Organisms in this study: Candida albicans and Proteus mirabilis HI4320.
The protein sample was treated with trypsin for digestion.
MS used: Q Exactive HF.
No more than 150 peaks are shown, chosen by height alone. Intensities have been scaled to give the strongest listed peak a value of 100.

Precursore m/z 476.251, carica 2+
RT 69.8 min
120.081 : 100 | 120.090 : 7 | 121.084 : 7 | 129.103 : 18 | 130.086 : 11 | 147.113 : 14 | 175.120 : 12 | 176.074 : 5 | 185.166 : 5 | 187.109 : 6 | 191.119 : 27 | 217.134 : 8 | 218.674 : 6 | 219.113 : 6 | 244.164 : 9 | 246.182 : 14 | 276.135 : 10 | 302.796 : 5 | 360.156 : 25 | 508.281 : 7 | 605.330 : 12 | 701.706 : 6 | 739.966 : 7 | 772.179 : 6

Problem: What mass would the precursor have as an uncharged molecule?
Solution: Computed: 950.487 Da. Method: (m/z − 1.00728) × 2.

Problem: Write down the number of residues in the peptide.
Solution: A total of 9 residues.

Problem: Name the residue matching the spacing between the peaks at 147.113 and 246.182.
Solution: The peaks are 99.069 apart, matching valine (V) with residue mass 99.068.

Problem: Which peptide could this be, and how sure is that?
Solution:
#1 AFGAPFDVK - 99%

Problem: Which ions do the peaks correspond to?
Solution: 120.081 (F immonium); 191.119 (a2); 360.156 (int. PFD); 129.103 (y1-H2O); 246.182 (y2); 147.113 (y1); 605.330 (y5); 130.086 (y1-NH3); 276.135 (b3); 508.281 (y4); 121.084 (F immonium 13C); 219.113 (b2)

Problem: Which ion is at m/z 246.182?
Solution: You are looking at y2 at m/z 246.182, which corresponds to the last 2 residues (VK), charge 1+.